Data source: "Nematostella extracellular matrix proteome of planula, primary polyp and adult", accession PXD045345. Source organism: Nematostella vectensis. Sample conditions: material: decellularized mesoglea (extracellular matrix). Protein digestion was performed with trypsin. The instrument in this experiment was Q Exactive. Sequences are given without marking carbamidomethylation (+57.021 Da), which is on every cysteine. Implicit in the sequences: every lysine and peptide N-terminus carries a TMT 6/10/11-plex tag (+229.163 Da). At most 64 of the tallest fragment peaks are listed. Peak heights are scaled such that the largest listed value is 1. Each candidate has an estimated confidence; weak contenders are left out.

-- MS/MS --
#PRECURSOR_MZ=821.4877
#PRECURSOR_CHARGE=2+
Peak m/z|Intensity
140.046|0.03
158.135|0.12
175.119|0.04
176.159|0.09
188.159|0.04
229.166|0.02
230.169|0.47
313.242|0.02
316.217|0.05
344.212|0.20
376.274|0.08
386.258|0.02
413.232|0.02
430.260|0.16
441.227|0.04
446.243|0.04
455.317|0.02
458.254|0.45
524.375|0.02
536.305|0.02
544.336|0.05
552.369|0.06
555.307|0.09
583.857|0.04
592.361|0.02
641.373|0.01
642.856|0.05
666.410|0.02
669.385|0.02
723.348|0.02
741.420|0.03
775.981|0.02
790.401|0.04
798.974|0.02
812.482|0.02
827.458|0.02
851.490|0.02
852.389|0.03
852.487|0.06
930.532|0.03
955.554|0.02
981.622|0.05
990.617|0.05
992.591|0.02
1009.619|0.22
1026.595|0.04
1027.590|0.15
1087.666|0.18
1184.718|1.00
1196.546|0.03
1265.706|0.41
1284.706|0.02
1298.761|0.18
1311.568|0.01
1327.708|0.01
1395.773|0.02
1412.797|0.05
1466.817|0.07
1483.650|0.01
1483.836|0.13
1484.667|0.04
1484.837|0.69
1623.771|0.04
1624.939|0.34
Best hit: NNPPKPCK
Conf.: 99%
Modified residues: only the fixed ones
Monoisotopic mass: 1640.9641 Da
Mass error: -2.0 ppm
Explained intensity: 54%
Cleavages seen: 7 of 7
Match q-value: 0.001
Residues whose order the peaks leave open: none
Identified fragments:
230.169  cleaved tag
316.217  a1
344.212  b1
376.274  y1
430.260  a2
441.227  b2-NH3
455.317  internal PK
458.254  b2
536.305  y2
544.336  y5(2+)
552.369  internal PPK
555.307  b3
641.373  y7-NH3(2+)
666.410  internal NPPK
812.482  precursor-H2O(2+)
981.622  a5
990.617  y4
992.591  b5-NH3
1009.619  b5
1087.666  y5
1184.718  y6
1298.761  y7